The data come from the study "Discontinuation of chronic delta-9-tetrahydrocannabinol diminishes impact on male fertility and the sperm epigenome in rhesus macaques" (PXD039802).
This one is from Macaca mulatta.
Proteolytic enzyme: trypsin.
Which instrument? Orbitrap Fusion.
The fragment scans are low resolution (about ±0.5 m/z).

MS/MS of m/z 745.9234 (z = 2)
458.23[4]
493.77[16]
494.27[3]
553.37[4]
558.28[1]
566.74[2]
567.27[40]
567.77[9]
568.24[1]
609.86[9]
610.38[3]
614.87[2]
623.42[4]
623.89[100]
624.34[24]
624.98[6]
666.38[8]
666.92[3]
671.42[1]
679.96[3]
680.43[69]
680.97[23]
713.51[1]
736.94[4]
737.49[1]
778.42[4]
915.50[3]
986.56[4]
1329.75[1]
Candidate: [TMTpro]-QVMDHAFLLL [0.99]
Intensity explained: 69% | Order taken from the database: Q1-D4
Assigned peaks: 623.89 (b8++) | 680.43 (b9++) | 567.27 (b7++) | 493.77 (b6++) | 778.42 (b4) | 458.23 (b5++) | 736.94 (precursor-H2O++) | 986.56 (b6) | 915.50 (b5)